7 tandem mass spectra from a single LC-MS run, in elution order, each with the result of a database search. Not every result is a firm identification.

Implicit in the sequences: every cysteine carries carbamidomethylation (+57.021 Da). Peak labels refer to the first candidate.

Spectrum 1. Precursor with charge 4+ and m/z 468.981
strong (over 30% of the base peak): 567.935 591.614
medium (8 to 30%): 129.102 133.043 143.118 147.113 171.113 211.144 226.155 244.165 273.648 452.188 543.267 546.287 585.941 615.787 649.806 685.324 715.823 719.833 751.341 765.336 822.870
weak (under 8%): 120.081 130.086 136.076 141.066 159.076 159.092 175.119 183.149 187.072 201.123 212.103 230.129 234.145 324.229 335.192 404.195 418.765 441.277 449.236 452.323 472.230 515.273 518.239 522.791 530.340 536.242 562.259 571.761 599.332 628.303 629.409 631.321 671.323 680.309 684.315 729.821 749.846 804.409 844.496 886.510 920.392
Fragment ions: 129.102 -> y1-H2O+; 130.086 -> y1-NH3+; 133.043 -> C(cam) immonium; 143.118 -> a2+; 147.113 -> y1+; 159.092 -> W immonium; 171.113 -> b2+; 226.155 -> y2-H2O+; 244.165 -> y2+; 404.195 -> y3+; 452.188 -> y7-NH3++; 472.230 -> internal WRE; 518.239 -> y4+; 543.267 -> internal AWRE; 567.935 -> y13+++; 591.614 -> y14+++; 615.787 -> y10++; 631.321 -> y5+; 680.309 -> y11++; 749.846 -> y12-NH3++; 920.392 -> y7+
Matches: {"VAWREPGRCELNCPK as its M+1 isotope": 0.99}
PTMs: only the fixed ones | Molecular formula: C79H126N26O23S2 | Bond coverage: 10 of 14 | Source protein: von Willebrand factor (VWF, P04275) | Protein positions: 640-654 | Order not shown by the fragments: W3-R4, P6-R8, C9-E10

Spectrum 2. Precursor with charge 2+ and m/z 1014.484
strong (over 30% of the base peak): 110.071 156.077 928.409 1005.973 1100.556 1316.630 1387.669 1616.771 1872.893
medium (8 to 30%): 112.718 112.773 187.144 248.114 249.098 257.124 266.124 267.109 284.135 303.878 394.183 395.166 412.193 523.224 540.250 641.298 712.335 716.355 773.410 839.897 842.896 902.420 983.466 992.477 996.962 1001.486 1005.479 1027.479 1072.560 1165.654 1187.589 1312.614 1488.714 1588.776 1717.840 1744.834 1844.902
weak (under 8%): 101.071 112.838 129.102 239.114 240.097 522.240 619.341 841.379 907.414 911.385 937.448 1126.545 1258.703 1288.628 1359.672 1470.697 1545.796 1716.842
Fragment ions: 101.071 -> Q immonium; 110.071 -> H immonium; 156.077 -> y1+; 187.144 -> a2+; 257.124 -> internal QQ; 266.124 -> y2-H2O+; 267.109 -> y2-NH3+; 284.135 -> y2+; 394.183 -> y3-H2O+; 395.166 -> y3-NH3+; 412.193 -> y3+; 522.240 -> y4-H2O+; 523.224 -> y4-NH3+; 540.250 -> y4+; 641.298 -> y5+; 712.335 -> y6+; 716.355 -> b6+; 841.379 -> y7+; 842.896 -> y15++; 902.420 -> b8+; 907.414 -> y16++; 911.385 -> y8-NH3+; 928.409 -> y8+; 1001.486 -> b9+; 1005.479 -> precursor-H2O++; 1005.973 -> precursor-NH3++; 1027.479 -> y9+; 1072.560 -> a10+; 1100.556 -> b10+; 1126.545 -> y10+; 1187.589 -> b11+; 1288.628 -> a12+; 1312.614 -> y12+; 1316.630 -> b12+; 1359.672 -> a13+; 1387.669 -> b13+; 1470.697 -> b14-H2O+; 1488.714 -> b14+; 1588.776 -> a15+; 1616.771 -> b15+; 1716.842 -> a16+; 1717.840 -> a16+ 13C; 1744.834 -> b16+; 1844.902 -> a17+; 1872.893 -> b17+
Matches: {"TIETRDGEVVSEATQQQH": 0.99}
PTMs: none | Molecular formula: C82H134N26O34 | Bond coverage: 13 of 17 | Source protein: Desmin (DES, P17661) | Protein positions: 450-467 | Order not shown by the fragments: T1-I2, T4-D6, G7-E8

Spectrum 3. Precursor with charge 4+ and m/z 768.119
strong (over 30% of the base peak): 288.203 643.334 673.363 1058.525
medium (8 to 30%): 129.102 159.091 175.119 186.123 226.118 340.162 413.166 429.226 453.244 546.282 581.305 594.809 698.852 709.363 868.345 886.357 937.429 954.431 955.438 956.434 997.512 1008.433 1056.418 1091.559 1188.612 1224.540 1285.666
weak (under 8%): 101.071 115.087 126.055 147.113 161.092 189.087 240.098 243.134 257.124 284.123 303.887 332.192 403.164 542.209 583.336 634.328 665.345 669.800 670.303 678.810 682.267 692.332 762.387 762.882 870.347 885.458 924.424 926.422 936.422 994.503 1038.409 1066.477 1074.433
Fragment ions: 101.071 -> Q immonium; 129.102 -> y1-H2O+; 147.113 -> y1+; 159.091 -> W immonium; 161.092 -> a2+; 189.087 -> b2+; 284.123 -> internal PGE; 332.192 -> y3+; 340.162 -> internal PQN; 413.166 -> internal PGEE; 429.226 -> y12+++; 453.244 -> internal PQNL; 542.209 -> internal PGEEE; 546.282 -> y10++; 581.305 -> internal PQNLQ; 594.809 -> y11++; 634.328 -> y12-H2O++; 643.334 -> y12++; 665.345 -> y18+++; 698.852 -> y13-NH3++; 709.363 -> internal PQNLQQ; 762.387 -> y14-H2O++; 762.882 -> y14-NH3++; 870.347 -> b9-H2O+; 994.503 -> y9+; 997.512 -> y18++; 1056.418 -> b10-H2O+; 1074.433 -> b10+; 1091.559 -> y10+; 1188.612 -> y11+; 1285.666 -> y12+
Matches: {"TSPGEEEGTWPQNLQQPPPPGQHKDGQK as its M+2 isotope": 0.90}
PTMs: none | Molecular formula: C132H199N39O46 | Bond coverage: 8 of 27 | Source protein: Isoform 2 of Spectrin beta chain, erythrocytic (SPTB, P11277-2) | Protein positions: 2113-2140 | Order not shown by the fragments: T1-S2, P3-W10, P11-Q16, P20-D25, G26-Q27

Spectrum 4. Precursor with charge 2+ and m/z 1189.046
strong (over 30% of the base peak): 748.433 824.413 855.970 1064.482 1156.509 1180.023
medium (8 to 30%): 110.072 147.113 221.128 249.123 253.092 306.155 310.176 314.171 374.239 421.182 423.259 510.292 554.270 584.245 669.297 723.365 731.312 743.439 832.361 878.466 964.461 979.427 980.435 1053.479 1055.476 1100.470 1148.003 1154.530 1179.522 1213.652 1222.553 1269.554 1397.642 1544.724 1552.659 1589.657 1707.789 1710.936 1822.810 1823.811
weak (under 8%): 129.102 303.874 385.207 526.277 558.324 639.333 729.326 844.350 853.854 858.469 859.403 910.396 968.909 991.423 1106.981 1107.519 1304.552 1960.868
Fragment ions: 110.072 -> H immonium; 129.102 -> y1-H2O+; 147.113 -> y1+; 221.128 -> a2+; 249.123 -> b2+; 253.092 -> internal HD; 306.155 -> internal PAH; 310.176 -> y2+; 421.182 -> internal PAHD; 423.259 -> y3+; 510.292 -> y4+; 526.277 -> a5+; 554.270 -> b5+; 584.245 -> internal PAHDY; 639.333 -> y5+; 669.297 -> b6+; 731.312 -> internal PAHDYF; 824.413 -> y7+; 832.361 -> b7+; 968.909 -> b18-NH3++; 979.427 -> b8+; 980.435 -> y17++; 1053.479 -> y10+; 1055.476 -> y19-H2O++; 1064.482 -> y19++; 1106.981 -> b20-NH3++; 1107.519 -> b9+; 1154.530 -> y11+; 1180.023 -> precursor-NH3++; 1222.553 -> b10+; 1269.554 -> y12+; 1397.642 -> y13+; 1544.724 -> y14+; 1552.659 -> b14+; 1707.789 -> y15+; 1822.810 -> y16+; 1823.811 -> y16+ 13C
Matches: {"TFPAHDYFKDTGGDGQESLYK as its M+1 isotope": 0.99}
PTMs: none | Molecular formula: C107H150N26O36 | Bond coverage: 15 of 20 | Source protein: Rab GTPase-activating protein 1-like (RABGAP1L, Q5R372) | Protein positions: 585-605 | Order not shown by the fragments: T1-F2, P3-A4, G12-D14, G15-Q16

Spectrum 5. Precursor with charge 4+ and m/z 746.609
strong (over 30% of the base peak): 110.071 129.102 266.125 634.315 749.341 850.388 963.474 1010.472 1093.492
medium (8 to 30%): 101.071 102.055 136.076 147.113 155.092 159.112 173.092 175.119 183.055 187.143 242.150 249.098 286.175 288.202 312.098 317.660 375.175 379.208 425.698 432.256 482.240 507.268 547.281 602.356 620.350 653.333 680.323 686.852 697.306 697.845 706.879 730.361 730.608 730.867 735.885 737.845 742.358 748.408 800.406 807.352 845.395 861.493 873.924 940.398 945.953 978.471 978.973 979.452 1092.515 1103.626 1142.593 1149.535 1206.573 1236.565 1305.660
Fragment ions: 101.071 -> Q immonium; 102.055 -> E immonium; 110.071 -> H immonium; 175.119 -> y1+; 242.150 -> internal QL; 249.098 -> b2-NH3+; 266.125 -> b2+; 317.660 -> y5++; 375.175 -> y6++; 379.208 -> b3+; 425.698 -> y7++; 432.256 -> y3+; 482.240 -> y8++; 507.268 -> b4+; 547.281 -> y4+; 620.350 -> b5+; 634.315 -> y5+; 730.361 -> precursor-CH4SO++++; 730.608 -> precursor-CH4SO++++ 13C; 735.885 -> b12++; 748.408 -> b6+; 749.341 -> y6+; 800.406 -> b13++; 807.352 -> y14++; 850.388 -> y7+; 861.493 -> b7+; 873.924 -> b14++; 940.398 -> y16++; 945.953 -> b16++; 963.474 -> y8+; 1010.472 -> b17++; 1092.515 -> y9+; 1103.626 -> b9+; 1149.535 -> y10+; 1236.565 -> y11+
Matches: {"HQLQLQLLEHETEM[Oxidation]SGELTDSDKER as its M+1 isotope": 0.99}
PTMs: oxidation on M14 | Molecular formula: C123H200N36O48S | Bond coverage: 20 of 24 | Source protein: Myocardial zonula adherens protein (MYZAP, P0CAP1) | Protein positions: 314-338 | Order not shown by the fragments: H1-Q2, L8-E9, H10-E11, K23-E24

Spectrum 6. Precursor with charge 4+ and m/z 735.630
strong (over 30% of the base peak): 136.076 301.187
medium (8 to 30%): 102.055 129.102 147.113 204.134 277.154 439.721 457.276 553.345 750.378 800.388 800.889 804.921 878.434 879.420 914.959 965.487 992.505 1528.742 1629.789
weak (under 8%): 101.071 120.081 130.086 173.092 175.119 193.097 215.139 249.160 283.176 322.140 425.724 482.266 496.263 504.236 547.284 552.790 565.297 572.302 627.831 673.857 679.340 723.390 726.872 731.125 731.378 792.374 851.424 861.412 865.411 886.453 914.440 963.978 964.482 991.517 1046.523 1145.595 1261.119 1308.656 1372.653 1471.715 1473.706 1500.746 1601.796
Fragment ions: 101.071 -> a1+; 102.055 -> E immonium; 129.102 -> y1-H2O+; 130.086 -> y1-NH3+; 136.076 -> Y immonium; 147.113 -> y1+; 204.134 -> y2+; 215.139 -> internal IT; 283.176 -> y3-H2O+; 301.187 -> y3+; 322.140 -> internal TGY; 439.721 -> b9-H2O++; 457.276 -> y5+; 496.263 -> b10-H2O++; 547.284 -> b11-NH3++; 565.297 -> b5-NH3+; 572.302 -> y6+; 673.857 -> y12++; 679.340 -> b7-NH3+; 723.390 -> y13++; 731.125 -> precursor-NH3++++; 731.378 -> precursor-NH3++++ 13C; 750.378 -> b8-NH3+; 804.921 -> y14++; 878.434 -> b9-H2O+; 879.420 -> b9-NH3+; 886.453 -> y15++; 914.959 -> y16++; 965.487 -> y17++; 991.517 -> b10-H2O+; 992.505 -> b10-NH3+; 1261.119 -> b23-H2O++
Matches: {"QPDKIGGAEITGYYVNYREVIDGVPGK as its M+1 isotope": 0.90}
PTMs: none | Molecular formula: C132H204N34O42 | Bond coverage: 11 of 26 | Source protein: Myomesin-1 (MYOM1, P52179) | Protein positions: 956-982 | Order not shown by the fragments: Q1-I10, N16-I21, G23-V24

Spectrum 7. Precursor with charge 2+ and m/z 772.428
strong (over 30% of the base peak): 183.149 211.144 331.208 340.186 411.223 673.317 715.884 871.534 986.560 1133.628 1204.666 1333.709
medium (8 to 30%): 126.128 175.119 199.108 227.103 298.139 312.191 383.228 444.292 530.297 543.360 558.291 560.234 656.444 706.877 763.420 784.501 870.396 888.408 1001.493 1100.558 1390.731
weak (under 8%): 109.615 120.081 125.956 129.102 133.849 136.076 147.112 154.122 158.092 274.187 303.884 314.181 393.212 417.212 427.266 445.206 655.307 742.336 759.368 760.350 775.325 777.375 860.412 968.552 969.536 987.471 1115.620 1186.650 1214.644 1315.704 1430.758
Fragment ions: 136.076 -> Y immonium; 158.092 -> y1-NH3+; 175.119 -> y1+; 314.181 -> y3-NH3+; 331.208 -> y3+; 427.266 -> y4-NH3+; 444.292 -> y4+; 543.360 -> y5+; 656.444 -> y6+; 742.336 -> b7-H2O+; 760.350 -> b7+; 763.420 -> precursor-H2O++; 784.501 -> y7+; 860.412 -> a8+; 870.396 -> b8-H2O+; 888.408 -> b8+; 1001.493 -> b9+; 1100.558 -> b10+
Matches: {"GDPVN[Deamidated]YIQLVLVGR": 0.50, "GDPVN[Deamidated]YILQVLVGR": 0.10, "another sequence or form": 0.40}
These differ by one swap of neighbours.

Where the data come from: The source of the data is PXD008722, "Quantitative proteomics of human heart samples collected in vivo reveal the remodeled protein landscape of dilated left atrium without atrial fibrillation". Sample source (organism): Homo sapiens. Experimental condition: material: right atrium biopsy; clinical group: mitral valve regurgitation; fraction: 12. Cleaved with trypsin. Instrument used: Q Exactive. Fragmentation used: HCD.